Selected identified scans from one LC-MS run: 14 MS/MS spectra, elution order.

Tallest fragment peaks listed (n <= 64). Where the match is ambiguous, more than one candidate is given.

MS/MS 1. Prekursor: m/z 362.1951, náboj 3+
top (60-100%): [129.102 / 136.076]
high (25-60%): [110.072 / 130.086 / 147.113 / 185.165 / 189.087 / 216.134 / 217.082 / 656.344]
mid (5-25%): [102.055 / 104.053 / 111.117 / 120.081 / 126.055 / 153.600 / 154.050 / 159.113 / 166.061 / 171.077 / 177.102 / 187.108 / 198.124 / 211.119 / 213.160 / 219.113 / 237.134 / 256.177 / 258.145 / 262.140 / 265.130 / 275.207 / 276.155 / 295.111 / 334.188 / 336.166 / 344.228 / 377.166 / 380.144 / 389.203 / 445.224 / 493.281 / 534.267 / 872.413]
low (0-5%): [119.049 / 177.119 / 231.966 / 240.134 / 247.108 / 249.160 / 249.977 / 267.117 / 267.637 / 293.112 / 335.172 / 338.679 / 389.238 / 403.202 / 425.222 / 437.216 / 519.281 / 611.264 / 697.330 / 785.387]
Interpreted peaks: 102.055 is imm. E; 104.053 is imm. M; 129.102 is y1-H2O; 130.086 is y1-NH3; 136.076 is imm. Y; 147.113 is y1; 185.165 is a2; 213.160 is b2; 275.207 is y2; 344.228 is y3-H2O; 380.144 is SEY internal; 493.281 is y4; 656.344 is y5; 785.387 is y6; 872.413 is y7
Call: LVSEYMSKK (0.99)
Order not shown by the fragments: L1-V2, M6-S7

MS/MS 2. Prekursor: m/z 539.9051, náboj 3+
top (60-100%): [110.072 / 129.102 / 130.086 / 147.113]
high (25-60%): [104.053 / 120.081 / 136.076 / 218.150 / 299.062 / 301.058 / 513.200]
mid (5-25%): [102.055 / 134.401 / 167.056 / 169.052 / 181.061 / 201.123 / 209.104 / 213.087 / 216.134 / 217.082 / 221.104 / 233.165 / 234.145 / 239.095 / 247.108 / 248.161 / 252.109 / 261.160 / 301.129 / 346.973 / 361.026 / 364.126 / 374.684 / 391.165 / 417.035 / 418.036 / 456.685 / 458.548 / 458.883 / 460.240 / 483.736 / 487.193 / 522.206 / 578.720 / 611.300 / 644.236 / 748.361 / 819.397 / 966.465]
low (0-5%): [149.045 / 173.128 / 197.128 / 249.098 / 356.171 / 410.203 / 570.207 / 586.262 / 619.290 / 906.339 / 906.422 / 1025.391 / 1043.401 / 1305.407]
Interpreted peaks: 102.055 is imm. E; 104.053 is imm. M; 110.072 is imm. H; 129.102 is y1-H2O; 130.086 is y1-NH3; 147.113 is y1; 201.123 is y2-NH3; 217.082 is a2; 218.150 is y2; 364.126 is b3-H2O; 458.548 is y11^3+; 458.883 is y11^3+ 13C; 513.200 is b8^2+; 570.207 is b9-NH3^2+; 578.720 is b9^2+; 644.236 is b10^2+; 1025.391 is b8
Call: DEHNEERDMMLAK (0.90)
Order not shown by the fragments: D1-E2, H3-D8

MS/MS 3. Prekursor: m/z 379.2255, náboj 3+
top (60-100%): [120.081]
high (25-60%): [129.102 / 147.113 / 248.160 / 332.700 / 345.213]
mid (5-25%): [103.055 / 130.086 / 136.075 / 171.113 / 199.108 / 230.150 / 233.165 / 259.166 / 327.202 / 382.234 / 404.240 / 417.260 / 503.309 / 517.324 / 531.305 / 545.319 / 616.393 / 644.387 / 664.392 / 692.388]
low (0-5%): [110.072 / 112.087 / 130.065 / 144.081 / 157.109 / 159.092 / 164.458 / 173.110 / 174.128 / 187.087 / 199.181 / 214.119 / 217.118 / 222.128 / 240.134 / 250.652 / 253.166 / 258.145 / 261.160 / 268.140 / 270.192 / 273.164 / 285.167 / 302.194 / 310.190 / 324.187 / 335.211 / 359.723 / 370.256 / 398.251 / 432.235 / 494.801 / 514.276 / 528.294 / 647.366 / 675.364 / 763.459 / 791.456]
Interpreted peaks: 112.087 is imm. R-NH3; 120.081 is imm. F; 129.102 is y1-H2O; 130.086 is y1-NH3; 147.113 is y1; 171.113 is PT-CO internal; 173.110 is y3^2+; 199.108 is PT internal; 230.150 is y2-H2O; 233.165 is a2; 248.160 is y2; 261.160 is b2; 270.192 is IR internal; 273.164 is b4^2+; 285.167 is RQ internal; 327.202 is y3-H2O; 345.213 is y3; 398.251 is IRQ internal; 417.260 is b3; 432.235 is RQF internal; 494.801 is y8^2+; 517.324 is a4; 528.294 is b4-NH3; 531.305 is RQFV internal; 545.319 is b4; 664.392 is a5; 675.364 is b5-NH3; 692.388 is b5; 763.459 is a6; 791.456 is b6
Call: FIRQFVPTK (0.99)
Order not shown by the fragments: none

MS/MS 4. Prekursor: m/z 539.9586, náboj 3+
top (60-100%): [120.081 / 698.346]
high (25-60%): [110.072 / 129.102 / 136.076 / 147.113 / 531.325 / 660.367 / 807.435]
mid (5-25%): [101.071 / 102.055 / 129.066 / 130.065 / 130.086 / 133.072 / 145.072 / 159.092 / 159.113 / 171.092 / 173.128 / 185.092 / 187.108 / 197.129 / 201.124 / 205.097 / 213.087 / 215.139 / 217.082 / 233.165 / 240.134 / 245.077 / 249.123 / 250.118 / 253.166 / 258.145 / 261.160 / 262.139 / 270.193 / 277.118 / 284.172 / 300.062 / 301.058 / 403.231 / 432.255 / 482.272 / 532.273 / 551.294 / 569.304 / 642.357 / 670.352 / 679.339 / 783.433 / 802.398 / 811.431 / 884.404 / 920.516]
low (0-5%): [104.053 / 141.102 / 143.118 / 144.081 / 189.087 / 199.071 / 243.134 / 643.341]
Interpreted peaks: 102.055 is imm. E; 120.081 is imm. F; 129.102 is y1-H2O; 130.086 is y1-NH3; 147.113 is y1; 185.092 is PD-CO internal; 189.087 is SE-CO internal; 199.071 is SE-H2O internal; 213.087 is PD internal; 215.139 is EL-CO internal; 217.082 is SE internal; 233.165 is LF-CO internal; 243.134 is EL internal; 249.123 is FE-CO internal; 253.166 is b2-NH3; 258.145 is y2-H2O; 261.160 is LF internal; 270.193 is b2; 277.118 is FE internal; 432.255 is y3; 482.272 is b4; 531.325 is y4; 551.294 is b5-H2O; 569.304 is b5; 642.357 is y5-H2O; 643.341 is y5-NH3; 660.367 is y5; 670.352 is a6; 698.346 is b6; 783.433 is a7; 807.435 is y6; 811.431 is b7; 920.516 is y7
Call: IRPDSELFEVREK (0.99)
Order not shown by the fragments: I1-R2, P3-D4, R11-E12

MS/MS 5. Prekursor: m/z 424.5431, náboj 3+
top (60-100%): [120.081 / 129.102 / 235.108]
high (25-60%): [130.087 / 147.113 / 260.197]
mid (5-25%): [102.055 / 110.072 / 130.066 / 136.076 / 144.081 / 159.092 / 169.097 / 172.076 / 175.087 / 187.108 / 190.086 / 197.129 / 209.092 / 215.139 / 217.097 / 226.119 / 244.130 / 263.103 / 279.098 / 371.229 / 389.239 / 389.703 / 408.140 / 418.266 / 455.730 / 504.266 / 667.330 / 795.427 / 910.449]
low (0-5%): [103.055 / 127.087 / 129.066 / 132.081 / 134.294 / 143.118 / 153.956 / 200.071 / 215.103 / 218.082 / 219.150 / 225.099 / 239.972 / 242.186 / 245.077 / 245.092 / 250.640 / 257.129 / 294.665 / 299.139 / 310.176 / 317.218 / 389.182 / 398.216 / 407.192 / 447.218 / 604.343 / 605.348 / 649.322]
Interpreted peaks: 102.055 is imm. E; 120.081 is imm. F; 129.102 is y1-H2O; 130.087 is y1-NH3; 136.076 is imm. Y; 147.113 is y1; 187.108 is VD-CO internal; 215.103 is VD internal; 235.108 is a2; 242.186 is y2-H2O; 244.130 is DK internal; 245.077 is DE internal; 245.092 is b2-H2O; 260.197 is y2; 263.103 is b2; 279.098 is YD internal; 371.229 is y3-H2O; 389.239 is y3; 389.703 is y6-NH3^2+; 398.216 is y6^2+; 407.192 is DKY internal; 408.140 is YDE internal; 447.218 is y7-NH3^2+; 455.730 is y7^2+; 504.266 is y4; 649.322 is y5-H2O; 667.330 is y5; 795.427 is y6; 910.449 is y7
Call: DFVDKYDELK (0.99)
Order not shown by the fragments: D1-F2

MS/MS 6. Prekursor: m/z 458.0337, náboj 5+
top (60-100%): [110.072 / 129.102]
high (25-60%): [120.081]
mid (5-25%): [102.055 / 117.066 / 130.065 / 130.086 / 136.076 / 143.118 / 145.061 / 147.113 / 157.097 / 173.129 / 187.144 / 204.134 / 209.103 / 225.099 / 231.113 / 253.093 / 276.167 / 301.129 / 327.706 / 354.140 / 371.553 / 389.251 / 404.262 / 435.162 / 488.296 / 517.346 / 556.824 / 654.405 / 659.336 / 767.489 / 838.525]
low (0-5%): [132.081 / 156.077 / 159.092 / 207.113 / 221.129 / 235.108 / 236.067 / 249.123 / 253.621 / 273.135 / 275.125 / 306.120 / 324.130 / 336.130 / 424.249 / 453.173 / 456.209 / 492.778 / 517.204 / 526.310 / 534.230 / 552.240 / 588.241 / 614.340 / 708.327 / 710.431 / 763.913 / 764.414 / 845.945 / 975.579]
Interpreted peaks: 110.072 is imm. H; 117.066 is a2; 129.102 is y1-H2O; 130.086 is y1-NH3; 136.076 is imm. Y; 145.061 is b2; 147.113 is y1; 157.097 is GV internal; 207.113 is YA-CO internal; 209.103 is HA internal; 225.099 is DH-CO internal; 235.108 is YA internal; 253.093 is DH internal; 273.135 is HY-CO internal; 275.125 is HH internal; 301.129 is HY internal; 327.706 is y5^2+; 336.130 is TDH-H2O internal; 354.140 is TDH internal; 371.553 is y9^3+; 404.262 is y3; 488.296 is y8^2+; 517.204 is TDHY internal; 517.346 is y4; 556.824 is y9^2+; 614.340 is y10^2+; 654.405 is y5; 763.913 is y13^2+; 764.414 is y13^2+ 13C; 767.489 is y6; 838.525 is y7; 975.579 is y8
Call: SGVTDHYALDDHHALHLTRK (0.99)
Order not shown by the fragments: S1-G2, V3-Y7, A8-D10, T18-R19

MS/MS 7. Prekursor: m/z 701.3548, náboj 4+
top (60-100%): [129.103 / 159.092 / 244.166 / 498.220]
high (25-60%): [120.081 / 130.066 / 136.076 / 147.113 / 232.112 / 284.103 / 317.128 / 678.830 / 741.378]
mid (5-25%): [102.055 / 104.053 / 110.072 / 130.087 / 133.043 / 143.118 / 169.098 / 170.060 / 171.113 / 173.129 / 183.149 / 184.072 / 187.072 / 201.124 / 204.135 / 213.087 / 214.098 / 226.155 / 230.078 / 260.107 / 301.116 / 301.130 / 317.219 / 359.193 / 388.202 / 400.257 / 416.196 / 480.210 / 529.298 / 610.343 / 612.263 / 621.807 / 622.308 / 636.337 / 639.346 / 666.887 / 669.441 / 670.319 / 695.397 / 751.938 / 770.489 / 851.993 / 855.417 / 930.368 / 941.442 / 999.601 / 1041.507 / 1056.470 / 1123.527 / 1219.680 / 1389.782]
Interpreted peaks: 104.053 is imm. M; 129.103 is y1-H2O; 130.087 is y1-NH3; 147.113 is y1; 204.135 is y2; 317.219 is y3; 621.807 is b12^2+; 622.308 is b12^2+ 13C; 636.337 is y6; 670.319 is b13-NH3^2+; 678.830 is b13^2+; 1123.527 is y11
Call: ATKDPSRVGDSQNPLLSDGDLSTMIGK (0.90)
Order not shown by the fragments: A1-Q12, P14-L16, S17-L21, S22-M24

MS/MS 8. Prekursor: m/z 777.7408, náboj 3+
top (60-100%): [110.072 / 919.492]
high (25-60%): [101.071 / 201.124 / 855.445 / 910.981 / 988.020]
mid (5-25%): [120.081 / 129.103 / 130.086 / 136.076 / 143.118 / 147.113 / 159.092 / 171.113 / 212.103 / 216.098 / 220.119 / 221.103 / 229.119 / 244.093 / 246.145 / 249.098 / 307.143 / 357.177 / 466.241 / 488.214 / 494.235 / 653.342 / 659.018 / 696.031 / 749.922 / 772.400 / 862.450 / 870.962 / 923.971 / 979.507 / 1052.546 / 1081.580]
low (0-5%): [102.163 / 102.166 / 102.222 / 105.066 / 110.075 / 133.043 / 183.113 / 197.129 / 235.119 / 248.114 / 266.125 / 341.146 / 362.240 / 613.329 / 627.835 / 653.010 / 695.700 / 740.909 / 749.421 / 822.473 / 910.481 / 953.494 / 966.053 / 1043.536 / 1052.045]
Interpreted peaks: 101.071 is imm. Q; 110.072 is imm. H; 120.081 is imm. F; 129.103 is y1-H2O; 130.086 is y1-NH3; 133.043 is imm. C(cam); 147.113 is y1; 201.124 is a2; 212.103 is PN internal; 216.098 is NE-CO internal; 229.119 is b2; 235.119 is HP internal; 244.093 is NE internal; 266.125 is QH internal; 307.143 is y2; 341.146 is PNE internal; 357.177 is b3; 466.241 is a4; 488.214 is PNEF internal; 494.235 is b4; 659.018 is y16^3+; 740.909 is y12-NH3^2+; 749.421 is y12^2+; 862.450 is y14-NH3^2+; 870.962 is y14^2+; 910.481 is y15-H2O^2+; 910.981 is y15-NH3^2+; 919.492 is y15^2+; 979.507 is y16-NH3^2+; 988.020 is y16^2+; 1043.536 is y17-NH3^2+; 1052.045 is y17^2+; 1052.546 is y17^2+ 13C; 1081.580 is y9
Call: DLQHPNEFIRGSTLRFLC(+57.02)K (0.90)
Order not shown by the fragments: D1-L2, N6-E7, F8-R10, G11-L17

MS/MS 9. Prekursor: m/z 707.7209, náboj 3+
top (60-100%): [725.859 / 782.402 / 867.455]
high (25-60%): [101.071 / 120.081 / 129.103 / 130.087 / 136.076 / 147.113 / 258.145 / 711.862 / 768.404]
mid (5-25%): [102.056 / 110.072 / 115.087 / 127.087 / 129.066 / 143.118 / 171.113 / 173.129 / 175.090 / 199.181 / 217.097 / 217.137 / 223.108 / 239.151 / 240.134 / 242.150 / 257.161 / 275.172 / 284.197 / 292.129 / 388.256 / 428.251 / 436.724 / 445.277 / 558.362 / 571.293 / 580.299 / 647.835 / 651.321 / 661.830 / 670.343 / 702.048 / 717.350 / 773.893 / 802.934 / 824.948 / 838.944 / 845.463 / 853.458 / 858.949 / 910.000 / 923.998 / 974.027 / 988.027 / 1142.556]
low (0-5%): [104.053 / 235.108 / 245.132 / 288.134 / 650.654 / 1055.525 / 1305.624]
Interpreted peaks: 101.071 is imm. Q; 102.056 is a1; 104.053 is imm. M; 129.103 is y1-H2O; 130.087 is y1-NH3; 136.076 is imm. Y; 143.118 is LG-CO internal; 147.113 is y1; 171.113 is LG internal; 242.150 is QL internal; 257.161 is y2-H2O; 258.145 is y2-NH3; 275.172 is y2; 284.197 is LLG internal; 292.129 is YQ internal; 388.256 is y3; 428.251 is y4-NH3; 436.724 is b7^2+; 445.277 is y4; 558.362 is y5; 571.293 is b10-H2O^2+; 580.299 is b10^2+; 661.830 is b11^2+; 702.048 is parent-NH3^3+; 717.350 is b12-NH3^2+; 725.859 is b12^2+; 773.893 is b13-NH3^2+; 782.402 is b13^2+; 838.944 is b14^2+; 858.949 is b15-NH3^2+; 867.455 is b15^2+; 923.998 is b16^2+; 988.027 is b17^2+; 1055.525 is b9-NH3; 1142.556 is b10-NH3; 1305.624 is b11-NH3
Call: EARMRVESLSYQLLGLQK (0.99)
Order not shown by the fragments: E1-E7, S8-S10

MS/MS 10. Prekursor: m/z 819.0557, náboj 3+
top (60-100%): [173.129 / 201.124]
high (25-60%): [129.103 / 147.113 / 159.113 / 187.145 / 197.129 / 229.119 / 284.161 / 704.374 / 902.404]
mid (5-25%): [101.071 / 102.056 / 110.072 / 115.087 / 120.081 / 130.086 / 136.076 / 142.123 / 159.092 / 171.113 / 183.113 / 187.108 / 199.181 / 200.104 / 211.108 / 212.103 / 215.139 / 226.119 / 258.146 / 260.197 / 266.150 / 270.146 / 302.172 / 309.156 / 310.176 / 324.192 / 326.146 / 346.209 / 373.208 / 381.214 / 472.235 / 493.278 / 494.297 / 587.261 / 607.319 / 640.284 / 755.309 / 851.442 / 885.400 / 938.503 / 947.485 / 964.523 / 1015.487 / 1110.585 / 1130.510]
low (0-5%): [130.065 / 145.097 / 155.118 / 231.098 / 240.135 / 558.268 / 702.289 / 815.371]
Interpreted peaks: 101.071 is imm. Q; 102.056 is a1; 110.072 is imm. H; 129.103 is y1-H2O; 130.086 is y1-NH3; 147.113 is y1; 159.092 is imm. W; 201.124 is a2; 211.108 is b2-H2O; 229.119 is b2; 240.135 is LGS-H2O internal; 258.146 is LGS internal; 324.192 is b3-H2O; 326.146 is PNN internal; 381.214 is b4-H2O; 472.235 is y4; 587.261 is y5; 640.284 is PNNWQ internal; 702.289 is y6; 755.309 is PNNWQD internal; 815.371 is y7; 885.400 is y15^2+; 902.404 is y8; 1015.487 is y9; 1130.510 is y10
Call: EVLGSSLPNNWQDISLDDGHMK (0.90)
Order not shown by the fragments: E1-V2, L3-L7, P8-Q12, G19-M21

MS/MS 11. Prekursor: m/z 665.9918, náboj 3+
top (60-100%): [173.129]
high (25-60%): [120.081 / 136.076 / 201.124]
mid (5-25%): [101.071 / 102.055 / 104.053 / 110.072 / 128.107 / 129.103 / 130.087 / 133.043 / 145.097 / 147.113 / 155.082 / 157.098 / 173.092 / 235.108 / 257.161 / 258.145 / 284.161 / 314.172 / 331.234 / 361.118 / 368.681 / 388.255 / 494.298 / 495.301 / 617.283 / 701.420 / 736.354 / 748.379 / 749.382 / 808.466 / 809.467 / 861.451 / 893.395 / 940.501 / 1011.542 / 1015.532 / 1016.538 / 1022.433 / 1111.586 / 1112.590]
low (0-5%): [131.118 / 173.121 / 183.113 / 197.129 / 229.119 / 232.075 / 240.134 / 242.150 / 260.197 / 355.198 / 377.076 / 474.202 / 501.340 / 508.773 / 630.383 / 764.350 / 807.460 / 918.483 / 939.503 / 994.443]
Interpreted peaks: 101.071 is imm. Q; 102.055 is imm. E; 104.053 is imm. M; 120.081 is imm. F; 129.103 is y1-H2O; 130.087 is y1-NH3; 133.043 is imm. C(cam); 147.113 is y1; 257.161 is y2-H2O; 258.145 is y2-NH3; 314.172 is AEL internal; 361.118 is C(+57.02)AE internal; 388.255 is y3; 474.202 is ELC(+57.02)A internal; 501.340 is y4; 617.283 is b5; 630.383 is y5; 701.420 is y6; 736.354 is a6; 764.350 is b6; 861.451 is y7; 893.395 is b7; 994.443 is a8; 1022.433 is b8
Call: MNRSQFEELC(+57.02)AELLQK (0.99)
Order not shown by the fragments: M1-Q5, L14-Q15

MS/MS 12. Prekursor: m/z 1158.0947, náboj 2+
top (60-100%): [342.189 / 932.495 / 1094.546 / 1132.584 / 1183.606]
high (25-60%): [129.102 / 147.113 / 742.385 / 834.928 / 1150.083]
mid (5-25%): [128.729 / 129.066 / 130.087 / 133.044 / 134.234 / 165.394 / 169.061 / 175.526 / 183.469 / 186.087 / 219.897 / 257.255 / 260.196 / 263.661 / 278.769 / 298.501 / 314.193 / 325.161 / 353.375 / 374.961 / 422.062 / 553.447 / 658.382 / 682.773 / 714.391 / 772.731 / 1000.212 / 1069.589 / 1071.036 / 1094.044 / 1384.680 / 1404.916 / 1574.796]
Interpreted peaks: 129.102 is y1-H2O; 130.087 is y1-NH3; 147.113 is y1; 169.061 is b2-NH3; 186.087 is b2; 260.196 is y2; 314.193 is a3; 325.161 is b3-NH3; 342.189 is b3; 714.391 is a7; 742.385 is b7; 932.495 is y8; 1132.584 is y10; 1183.606 is b12
Call: GQRASLEAAIADAEQRGEMAIK (0.90)
Order not shown by the fragments: G1-Q2, A4-E7, A8-D12, A13-E14, Q15-A20

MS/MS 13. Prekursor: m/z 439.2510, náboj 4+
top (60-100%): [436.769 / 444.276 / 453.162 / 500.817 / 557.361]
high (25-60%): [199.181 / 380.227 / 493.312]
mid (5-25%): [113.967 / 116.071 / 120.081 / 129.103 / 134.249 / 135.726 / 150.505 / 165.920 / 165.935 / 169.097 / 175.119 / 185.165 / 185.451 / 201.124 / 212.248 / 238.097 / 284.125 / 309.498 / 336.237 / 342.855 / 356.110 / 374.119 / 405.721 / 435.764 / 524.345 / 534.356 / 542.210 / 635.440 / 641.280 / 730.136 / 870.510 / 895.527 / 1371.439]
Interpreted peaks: 129.103 is y1-H2O; 169.097 is PA internal; 201.124 is IS internal; 284.125 is DPA internal; 336.237 is y5^2+; 356.110 is b3-H2O; 374.119 is b3; 435.764 is y7-NH3^2+; 444.276 is y7^2+; 453.162 is b4-H2O; 500.817 is y8^2+; 542.210 is b5; 557.361 is y9^2+; 641.280 is b6; 870.510 is y7-NH3
Call: EEDPAVLISEVLRRK (0.90)
Order not shown by the fragments: E1-D3, P4-A5, S9-E10, V11-K15

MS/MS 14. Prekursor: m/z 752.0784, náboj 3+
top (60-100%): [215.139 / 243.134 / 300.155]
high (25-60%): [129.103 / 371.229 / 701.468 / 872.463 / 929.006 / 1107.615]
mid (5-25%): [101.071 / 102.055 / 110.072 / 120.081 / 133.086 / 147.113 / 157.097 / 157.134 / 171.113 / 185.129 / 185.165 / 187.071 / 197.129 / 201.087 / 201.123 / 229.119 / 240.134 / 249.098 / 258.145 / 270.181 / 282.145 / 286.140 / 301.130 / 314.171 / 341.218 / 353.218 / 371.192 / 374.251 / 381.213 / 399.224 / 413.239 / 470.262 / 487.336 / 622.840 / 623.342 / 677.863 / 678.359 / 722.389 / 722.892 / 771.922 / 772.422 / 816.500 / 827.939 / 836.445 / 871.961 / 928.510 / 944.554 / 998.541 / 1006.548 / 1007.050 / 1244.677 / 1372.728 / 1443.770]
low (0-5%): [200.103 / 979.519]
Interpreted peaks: 101.071 is imm. Q; 102.055 is imm. E; 110.072 is imm. H; 129.103 is y1-H2O; 147.113 is y1; 157.097 is GV internal; 157.134 is LA-CO internal; 171.113 is VA internal; 185.129 is LA internal; 187.071 is EG internal; 200.103 is AQ internal; 201.087 is AE internal; 201.123 is y2-NH3; 215.139 is a2; 229.119 is EV internal; 243.134 is b2; 270.181 is GVL internal; 282.145 is b3-H2O; 286.140 is EGV internal; 300.155 is b3; 301.130 is HY internal; 314.171 is LAE internal; 341.218 is GVLA internal; 371.192 is AEVA internal; 371.229 is a4; 374.251 is y3; 381.213 is b4-H2O; 399.224 is b4; 413.239 is VLAE internal; 487.336 is y4; 622.840 is y10^2+; 623.342 is y10^2+ 13C; 677.863 is y11-H2O^2+; 678.359 is y11-NH3^2+; 701.468 is y6; 722.389 is y12^2+; 722.892 is y12^2+ 13C; 771.922 is y13^2+; 772.422 is y13^2+ 13C; 816.500 is y7; 827.939 is y14-NH3^2+; 836.445 is y14^2+; 871.961 is y15^2+; 872.463 is y15^2+ 13C; 928.510 is y16^2+; 929.006 is y16^2+ 13C; 944.554 is y8; 1006.548 is y18^2+; 1007.050 is y18^2+ 13C; 1107.615 is y9; 1244.677 is y10; 1372.728 is y11; 1443.770 is y12
Call: LEGVLAEVAQHYQDTLIRAK (0.99)
Order not shown by the fragments: L1-E2, T15-L16, R18-A19

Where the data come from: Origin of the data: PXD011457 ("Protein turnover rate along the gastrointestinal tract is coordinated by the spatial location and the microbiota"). Source species: Mus musculus. Experimental condition: fraction: SAX fraction pH 3. Enzyme used for proteolysis: trypsin. The peptide ions were fragmented by HCD.